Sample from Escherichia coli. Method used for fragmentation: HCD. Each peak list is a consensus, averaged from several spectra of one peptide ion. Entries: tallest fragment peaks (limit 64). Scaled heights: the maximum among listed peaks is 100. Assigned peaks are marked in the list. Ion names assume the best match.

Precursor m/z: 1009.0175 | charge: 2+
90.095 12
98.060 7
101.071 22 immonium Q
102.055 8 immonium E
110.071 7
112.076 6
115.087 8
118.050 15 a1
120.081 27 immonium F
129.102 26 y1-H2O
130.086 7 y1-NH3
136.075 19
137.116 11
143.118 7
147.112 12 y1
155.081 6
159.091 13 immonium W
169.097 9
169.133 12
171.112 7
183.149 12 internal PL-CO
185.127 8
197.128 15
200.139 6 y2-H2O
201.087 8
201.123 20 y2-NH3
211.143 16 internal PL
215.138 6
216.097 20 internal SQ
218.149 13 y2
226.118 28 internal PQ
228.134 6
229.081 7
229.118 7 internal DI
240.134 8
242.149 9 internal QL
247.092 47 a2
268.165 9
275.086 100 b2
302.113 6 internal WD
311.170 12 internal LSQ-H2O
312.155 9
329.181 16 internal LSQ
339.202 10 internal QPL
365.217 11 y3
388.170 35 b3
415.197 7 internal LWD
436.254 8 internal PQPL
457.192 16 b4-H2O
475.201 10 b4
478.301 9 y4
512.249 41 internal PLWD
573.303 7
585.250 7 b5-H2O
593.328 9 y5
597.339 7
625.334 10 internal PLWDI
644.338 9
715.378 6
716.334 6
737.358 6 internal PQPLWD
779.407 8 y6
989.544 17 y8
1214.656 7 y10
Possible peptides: {"[Carboxymethyl]-SELSQLSPQPLWDIFAK": 0.99}
Modified residues: carboxymethylation on the N-terminus
Molecular formula: C93H141N21O29
Theoretical neutral mass: 2016.0204 Da
Backbone bonds with an ion: 11 of 16
Protein: Cytosol non-specific dipeptidase (pepD, P15288)
Organism: Escherichia coli
Order taken from the database: S1-E2, Q5-S7, P8-Q9, P10-L11